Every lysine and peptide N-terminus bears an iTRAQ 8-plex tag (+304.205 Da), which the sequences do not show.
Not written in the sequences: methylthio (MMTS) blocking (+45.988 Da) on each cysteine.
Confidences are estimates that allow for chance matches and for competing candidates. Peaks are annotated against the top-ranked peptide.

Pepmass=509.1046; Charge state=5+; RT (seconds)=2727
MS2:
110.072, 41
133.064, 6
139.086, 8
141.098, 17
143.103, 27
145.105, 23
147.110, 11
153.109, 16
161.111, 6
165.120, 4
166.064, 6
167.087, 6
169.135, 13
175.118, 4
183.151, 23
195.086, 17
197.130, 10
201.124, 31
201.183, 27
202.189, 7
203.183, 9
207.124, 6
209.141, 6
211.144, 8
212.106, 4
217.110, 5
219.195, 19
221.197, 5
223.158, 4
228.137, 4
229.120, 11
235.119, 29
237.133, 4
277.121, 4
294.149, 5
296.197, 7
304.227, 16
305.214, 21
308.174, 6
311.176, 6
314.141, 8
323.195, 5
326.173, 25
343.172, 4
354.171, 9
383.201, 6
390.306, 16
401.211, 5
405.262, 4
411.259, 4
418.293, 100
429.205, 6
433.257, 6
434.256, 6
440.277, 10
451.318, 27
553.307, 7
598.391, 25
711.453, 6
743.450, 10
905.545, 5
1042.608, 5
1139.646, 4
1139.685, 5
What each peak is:
110.072 Imm-H
296.197 internal PVV
390.306 a1
418.293 b1
451.318 y1
598.391 y2
711.453 y3
743.450 b4
905.545 y5
1042.608 y6
1139.646 y7
Interpretation: LPLDINPVVHPHGHIFK (good)
Monoisotopic mass: 2540.4841 Da
Mass error: +1.0 ppm
Matched intensity: 31%
Cleavages seen: 8 of 16
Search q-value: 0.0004
Protein match: Tubulin--tyrosine ligase-like protein 12 (TTLL12, Q14166)
Residues: 290-306
Taxon: Homo sapiens
Precursor neutral mass: 2540.487 Da
Residues whose order the peaks leave open: P2-D4, I5-H10, G13-H14

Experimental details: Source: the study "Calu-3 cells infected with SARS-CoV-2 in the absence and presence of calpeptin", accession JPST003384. The analysed material came from Homo sapiens. Experimental condition: strain: Calu-3; material: cells. Protease used: trypsin. Instrument used: TripleTOF 5600.